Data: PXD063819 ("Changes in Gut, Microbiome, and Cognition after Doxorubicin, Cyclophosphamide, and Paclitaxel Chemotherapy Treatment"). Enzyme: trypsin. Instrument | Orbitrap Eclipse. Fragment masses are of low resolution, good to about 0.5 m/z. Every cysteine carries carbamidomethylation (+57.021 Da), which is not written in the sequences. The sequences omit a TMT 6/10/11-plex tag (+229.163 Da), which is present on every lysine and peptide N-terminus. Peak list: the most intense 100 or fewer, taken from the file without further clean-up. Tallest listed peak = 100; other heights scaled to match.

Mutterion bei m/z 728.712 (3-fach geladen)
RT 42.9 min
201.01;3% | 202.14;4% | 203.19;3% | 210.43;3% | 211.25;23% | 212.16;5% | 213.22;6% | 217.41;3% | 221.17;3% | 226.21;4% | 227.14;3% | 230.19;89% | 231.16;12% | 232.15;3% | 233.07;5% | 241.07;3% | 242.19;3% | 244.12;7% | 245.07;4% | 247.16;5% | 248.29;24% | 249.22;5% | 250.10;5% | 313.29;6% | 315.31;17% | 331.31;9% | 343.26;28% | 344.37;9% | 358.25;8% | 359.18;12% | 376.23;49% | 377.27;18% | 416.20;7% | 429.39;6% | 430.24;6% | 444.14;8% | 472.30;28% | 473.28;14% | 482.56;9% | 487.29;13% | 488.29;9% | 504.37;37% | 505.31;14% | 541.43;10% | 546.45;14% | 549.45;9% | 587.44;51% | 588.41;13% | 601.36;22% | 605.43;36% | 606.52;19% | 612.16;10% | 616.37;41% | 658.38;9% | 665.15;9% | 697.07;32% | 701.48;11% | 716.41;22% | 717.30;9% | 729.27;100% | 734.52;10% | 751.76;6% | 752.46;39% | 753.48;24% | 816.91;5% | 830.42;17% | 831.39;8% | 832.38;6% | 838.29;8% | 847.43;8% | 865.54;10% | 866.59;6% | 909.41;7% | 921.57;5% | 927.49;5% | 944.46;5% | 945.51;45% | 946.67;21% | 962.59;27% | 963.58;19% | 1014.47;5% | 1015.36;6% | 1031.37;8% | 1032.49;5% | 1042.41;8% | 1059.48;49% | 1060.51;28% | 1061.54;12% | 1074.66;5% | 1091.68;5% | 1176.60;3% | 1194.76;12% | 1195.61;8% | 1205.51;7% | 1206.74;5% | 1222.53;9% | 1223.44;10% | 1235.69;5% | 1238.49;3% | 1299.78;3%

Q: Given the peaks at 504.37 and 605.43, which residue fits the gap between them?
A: Observed difference: 101.06. Matching residue: threonine (T). Residue mass: 101.05.

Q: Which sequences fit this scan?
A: IEDENDNYPIFTQK (prob. 99%)

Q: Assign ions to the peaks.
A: 315.31 -> a1 | 343.26 -> b1 | 358.25 -> y1-H2O | 376.23 -> y1 | 472.30 -> b2 | 487.29 -> y2-NH3 | 504.37 -> y2 | 505.31 -> y2 iso1 | 587.44 -> b3 | 605.43 -> y3 | 606.52 -> y3 iso1 | 716.41 -> b4 | 717.30 -> b4 iso1 | 752.46 -> y4 | 753.48 -> y4 iso1 | 830.42 -> b5 | 831.39 -> b5 iso1 | 865.54 -> y5 | 866.59 -> y5 iso1 | 921.57 -> y13++ | 927.49 -> b6-H2O | 945.51 -> b6 | 946.67 -> b6 iso1 | 962.59 -> y6 | 963.58 -> y6 iso1 | 1042.41 -> b7-NH3 | 1059.48 -> b7 | 1060.51 -> b7 iso1 | 1205.51 -> b8-NH3 | 1222.53 -> b8

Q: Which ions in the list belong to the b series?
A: b1, b2, b3, b4, b5, b6, b7 and b8.